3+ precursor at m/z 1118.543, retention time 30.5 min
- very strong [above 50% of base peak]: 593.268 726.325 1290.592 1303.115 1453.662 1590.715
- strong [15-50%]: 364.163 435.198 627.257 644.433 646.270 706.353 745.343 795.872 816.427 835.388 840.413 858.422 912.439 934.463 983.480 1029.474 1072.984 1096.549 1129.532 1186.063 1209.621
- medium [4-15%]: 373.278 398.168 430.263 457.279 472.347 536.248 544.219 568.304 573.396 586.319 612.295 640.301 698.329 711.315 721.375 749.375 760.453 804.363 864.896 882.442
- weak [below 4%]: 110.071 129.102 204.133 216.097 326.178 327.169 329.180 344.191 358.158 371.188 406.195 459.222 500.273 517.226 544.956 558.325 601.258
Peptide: KSQIEYYALLSGSSVHHYAGNNVELGTAC(+57.02)GK - 0.99
Theoretical neutral mass: 3352.6146 Da; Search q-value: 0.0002; Protein match: Ribosomal protein eL8/eL30/eS12/Gadd45 domain-containing protein (PPAR00522_LOCUS7773, A0A7S0YE62); Neutral mass: 3352.607 Da
Peak identities: 110.071 Imm-H, 129.102 y1-H2O, 204.133 y2, 216.097 SQ internal, 326.178 b3-H2O, 327.169 b3-NH3, 329.180 SQI internal, 344.191 b3, 364.163 y3, 371.188 QIE internal, 398.168 YYA internal, 406.195 IEY internal, 435.198 y4, 457.279 b4, 459.222 y9-NH3++, 536.248 y5, 558.325 a5, 568.304 b5-H2O, 586.319 b5, 593.268 y6, 706.353 y7, 749.375 b6, 795.872 y15++, 835.388 y8, 882.442 b16++, 912.439 b7, 934.463 y9, 983.480 b8, 1029.474 y20++, 1072.984 y21++, 1096.549 b9, 1129.532 y22++, 1186.063 y23++, 1209.621 b10, 1290.592 y13, 1303.115 y25++, 1453.662 y14, 1590.715 y15

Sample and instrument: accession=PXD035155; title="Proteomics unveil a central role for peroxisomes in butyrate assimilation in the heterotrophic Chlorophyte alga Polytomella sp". The sample material stems from Polytomella sp. SAG 198.80. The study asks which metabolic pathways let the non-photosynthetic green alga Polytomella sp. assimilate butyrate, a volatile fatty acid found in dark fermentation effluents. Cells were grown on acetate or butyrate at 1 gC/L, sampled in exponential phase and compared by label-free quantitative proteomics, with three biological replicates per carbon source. Enzyme: trypsin. The mass spectrometer used for acquisition was Q Exactive HF.